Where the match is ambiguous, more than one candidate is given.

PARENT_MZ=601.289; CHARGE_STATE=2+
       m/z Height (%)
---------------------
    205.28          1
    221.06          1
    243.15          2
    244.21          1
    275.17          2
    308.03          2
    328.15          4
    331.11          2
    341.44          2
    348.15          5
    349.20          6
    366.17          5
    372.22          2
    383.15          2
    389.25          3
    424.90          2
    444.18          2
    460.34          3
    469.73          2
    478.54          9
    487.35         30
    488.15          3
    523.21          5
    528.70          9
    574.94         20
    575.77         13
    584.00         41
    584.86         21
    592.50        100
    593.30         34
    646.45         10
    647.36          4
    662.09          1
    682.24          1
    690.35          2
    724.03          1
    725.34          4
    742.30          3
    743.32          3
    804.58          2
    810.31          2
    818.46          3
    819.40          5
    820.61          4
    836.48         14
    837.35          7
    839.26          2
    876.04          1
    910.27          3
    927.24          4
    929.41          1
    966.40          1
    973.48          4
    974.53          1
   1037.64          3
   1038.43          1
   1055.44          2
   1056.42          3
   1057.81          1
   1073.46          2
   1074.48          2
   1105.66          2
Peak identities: y3 at 389.25, y4 at 460.34, y6 at 646.45, y7 at 836.48, y8 at 973.48, y8 2+ at 487.35, b3 at 366.17, b6 at 742.30, b8 at 927.24, b9 at 1055.44, b9 2+ at 528.70, y3-NH3 at 372.22, y7-H2O at 818.46, y7-NH3 at 819.40, y8-H2O 2+ at 478.54, b3-H2O at 348.15, b3-NH3 at 349.20, b6-NH3 at 725.34, b8-NH3 at 910.27, precursor-H2O 2+ at 592.50, y6 isotope at 647.36, y7 isotope at 837.35, y8 isotope at 974.53
Potential peptides:
- NNHW(kyn)GEANKK | highly likely, 90%
Modified residues: oxidation to kynurenine on W4
Formula: C50H76N18O17
Calculated monoisotopic mass: 1200.5636 Da
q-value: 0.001
Protein: Trinucleotide repeat-containing gene 6A protein (TNRC6A, Q8NDV7)
Position in protein: 863-872
Order not fixed by the main ion series: G5-E6

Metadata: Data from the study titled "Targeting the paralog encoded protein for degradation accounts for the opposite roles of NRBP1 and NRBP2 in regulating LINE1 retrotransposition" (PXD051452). Species of origin: Homo sapiens. The sample: strain: MCF-7; material: cells; extract: immunoprecipitate, in-gel trypsin digest. Digest: trypsin. Fragment masses are of low resolution, good to about 0.5 m/z.